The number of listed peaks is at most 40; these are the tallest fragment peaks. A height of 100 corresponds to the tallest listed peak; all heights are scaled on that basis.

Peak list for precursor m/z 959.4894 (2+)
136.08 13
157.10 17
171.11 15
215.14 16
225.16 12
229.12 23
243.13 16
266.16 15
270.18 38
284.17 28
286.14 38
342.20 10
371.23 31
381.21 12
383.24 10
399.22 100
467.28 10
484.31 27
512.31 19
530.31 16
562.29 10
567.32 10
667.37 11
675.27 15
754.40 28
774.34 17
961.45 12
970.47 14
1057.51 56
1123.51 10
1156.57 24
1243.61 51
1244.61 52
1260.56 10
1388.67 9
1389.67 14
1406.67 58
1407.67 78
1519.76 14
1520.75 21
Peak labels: 284.17 is y2, 383.24 is y3, 530.31 is y4, 667.37 is y5, 754.40 is y6, 970.47 is y8, 1057.51 is y9, 1156.57 is y10, 1243.61 is y11, 1406.67 is y12, 1519.76 is y13, 171.11 is b2, 270.18 is b3, 399.22 is b4, 512.31 is b5, 1388.67 is b13, 266.16 is y2-H2O, 381.21 is b4-H2O, 371.23 is a4, 484.31 is a5, 157.10 is GV internal, 215.14 is EI-CO internal, 229.12 is VE internal, 243.13 is EI internal, 286.14 is GVE internal, 342.20 is VEI internal, 136.08 is imm(Y), 1244.61 is y11 13C, 1389.67 is b13 13C, 1407.67 is y12 13C, 1520.75 is y13 13C
ID: LGVEIYSVSTDSHFVHK
Certainty: high
Other possibilities: -
PTMs: none
Chemical formula: C87H132N22O27
Theoretical neutral mass: 1916.9632 Da
Precursor error: +0.5 ppm
Matched intensity: 89%
Protein: Alkyl hydroperoxide reductase C (ahpC, L7VM01)
Location: 64-80
Protein's organism: Thermoclostridium stercorarium
Precursor neutral mass: 1916.964 Da

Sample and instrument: Sample conditions: organism: SEM1b microbial consortium (Ruminiclostridium thermocellum, Coprothermobacter proteolyticus, Methanothermobacter thermautotrophicus and others); material: cells from culture; medium: spruce cellulose medium; time: 13 h. Proteolysis: trypsin. Fragmentation was carried out by HCD, with Q Exactive as the instrument.